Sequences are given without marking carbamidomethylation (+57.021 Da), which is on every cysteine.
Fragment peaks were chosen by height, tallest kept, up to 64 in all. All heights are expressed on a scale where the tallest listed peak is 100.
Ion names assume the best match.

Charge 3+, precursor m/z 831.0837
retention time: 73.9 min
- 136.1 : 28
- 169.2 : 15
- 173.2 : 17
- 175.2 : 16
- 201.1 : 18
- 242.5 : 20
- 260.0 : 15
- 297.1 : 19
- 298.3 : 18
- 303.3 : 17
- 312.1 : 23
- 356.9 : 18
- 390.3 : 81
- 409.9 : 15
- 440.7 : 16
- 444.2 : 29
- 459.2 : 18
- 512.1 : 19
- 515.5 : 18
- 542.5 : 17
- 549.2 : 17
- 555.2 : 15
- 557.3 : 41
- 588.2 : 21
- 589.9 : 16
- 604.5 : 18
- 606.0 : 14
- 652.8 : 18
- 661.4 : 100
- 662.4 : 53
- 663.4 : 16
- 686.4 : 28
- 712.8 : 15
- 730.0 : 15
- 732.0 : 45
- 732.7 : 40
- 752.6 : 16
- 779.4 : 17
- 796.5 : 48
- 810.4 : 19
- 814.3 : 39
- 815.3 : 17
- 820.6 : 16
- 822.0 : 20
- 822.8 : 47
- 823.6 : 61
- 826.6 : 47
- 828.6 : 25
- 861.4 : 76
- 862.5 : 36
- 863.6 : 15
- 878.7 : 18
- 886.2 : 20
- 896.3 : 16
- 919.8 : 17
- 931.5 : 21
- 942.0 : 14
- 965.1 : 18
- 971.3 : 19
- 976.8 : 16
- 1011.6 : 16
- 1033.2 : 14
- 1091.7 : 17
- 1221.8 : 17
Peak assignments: {"y1 +R": 175.2, "y2 +Q": 303.3, "y3 +S": 390.3, "y5 +TL": 604.5, "y6 +G": 661.4, "y8 +EA": 861.4, "b2 +GD": 173.2, "b3 +S": 260.0, "b5 +LA": 444.2, "b6 +L": 557.3, "b7 +E": 686.4, "b8 +Q": 814.3, "imm. Y": 136.1, "y6 isotope": 662.4, "b8 isotope": 815.3, "y8 isotope": 862.5}
Putative peptide: GDSLALEQPVYAGETVEAGTLSQR (confidence 99%)
Calculated monoisotopic mass: 2490.2238 Da
Mass error: +2.2 ppm
Observed mass: 2490.229 Da
Order not shown by the fragments: G1-D2, L4-A5, P9-V16, E17-A18, T20-L21

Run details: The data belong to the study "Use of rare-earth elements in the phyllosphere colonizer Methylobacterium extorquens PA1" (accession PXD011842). Organism of origin: Methylorubrum extorquens PA1. Sample details: strain: PA1; material: bacterial cells; setting: in planta (Arabidopsis thaliana phyllosphere). Proteins were proteolysed with trypsin. The instrument in this experiment was Orbitrap Fusion; ions were fragmented by HCD. The fragment scans are low resolution (about ±0.5 m/z).